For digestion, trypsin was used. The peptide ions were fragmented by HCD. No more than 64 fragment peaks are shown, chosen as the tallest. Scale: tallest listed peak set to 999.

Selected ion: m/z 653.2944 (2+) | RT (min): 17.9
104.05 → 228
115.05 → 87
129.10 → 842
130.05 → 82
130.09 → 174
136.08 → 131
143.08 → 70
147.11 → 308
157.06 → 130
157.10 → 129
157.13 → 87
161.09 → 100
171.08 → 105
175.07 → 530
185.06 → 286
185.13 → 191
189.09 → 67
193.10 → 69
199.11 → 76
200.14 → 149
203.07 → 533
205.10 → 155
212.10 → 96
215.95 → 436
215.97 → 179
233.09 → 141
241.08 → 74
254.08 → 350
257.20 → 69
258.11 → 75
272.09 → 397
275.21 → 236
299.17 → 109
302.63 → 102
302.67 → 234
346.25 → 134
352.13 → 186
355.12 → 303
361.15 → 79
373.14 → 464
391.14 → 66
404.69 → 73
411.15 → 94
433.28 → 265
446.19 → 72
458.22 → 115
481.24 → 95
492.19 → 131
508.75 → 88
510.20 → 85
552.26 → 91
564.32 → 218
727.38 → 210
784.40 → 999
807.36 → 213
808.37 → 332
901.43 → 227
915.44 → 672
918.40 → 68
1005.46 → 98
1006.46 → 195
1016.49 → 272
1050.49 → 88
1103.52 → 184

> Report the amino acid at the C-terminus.
K = lysine.

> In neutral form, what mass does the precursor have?
It is 1304.574 Da, since (m/z − 1.00728) × 2 gives that value.

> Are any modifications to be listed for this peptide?
Negative.

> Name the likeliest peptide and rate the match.
DSSTMGYMSAKK, 99%

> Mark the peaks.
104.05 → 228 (imm(M))
115.05 → 87 (?)
129.10 → 842 (y1-H2O)
130.05 → 82 (?)
130.09 → 174 (y1-NH3)
136.08 → 131 (imm(Y))
143.08 → 70 (?)
147.11 → 308 (y1)
157.06 → 130 (?)
157.10 → 129 (?)
157.13 → 87 (?)
161.09 → 100 (internal ST-CO)
171.08 → 105 (internal ST-H2O)
175.07 → 530 (a2)
185.06 → 286 (b2-H2O)
185.13 → 191 (?)
189.09 → 67 (internal ST)
193.10 → 69 (?)
199.11 → 76 (?)
200.14 → 149 (internal AK)
203.07 → 533 (b2)
205.10 → 155 (internal TM-CO)
212.10 → 96 (?)
215.95 → 436 (?)
215.97 → 179 (?)
233.09 → 141 (internal TM)
241.08 → 74 (?)
254.08 → 350 (?)
257.20 → 69 (?)
258.11 → 75 (?)
272.09 → 397 (b3-H2O)
275.21 → 236 (y2)
299.17 → 109 (?)
302.63 → 102 (?)
302.67 → 234 (?)
346.25 → 134 (y3)
352.13 → 186 (internal MGY)
355.12 → 303 (?)
361.15 → 79 (?)
373.14 → 464 (b4-H2O)
391.14 → 66 (b4)
404.69 → 73 (?)
411.15 → 94 (?)
433.28 → 265 (y4)
446.19 → 72 (?)
458.22 → 115 (y8++)
481.24 → 95 (?)
492.19 → 131 (?)
508.75 → 88 (y9++)
510.20 → 85 (?)
552.26 → 91 (y10++)
564.32 → 218 (y5)
727.38 → 210 (y6)
784.40 → 999 (y7)
807.36 → 213 (?)
808.37 → 332 (?)
901.43 → 227 (?)
915.44 → 672 (y8)
918.40 → 68 (?)
1005.46 → 98 (?)
1006.46 → 195 (?)
1016.49 → 272 (y9)
1050.49 → 88 (?)
1103.52 → 184 (y10)

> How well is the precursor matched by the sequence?
Referenced to the computed m/z of 653.2943, the error is +0.1 ppm.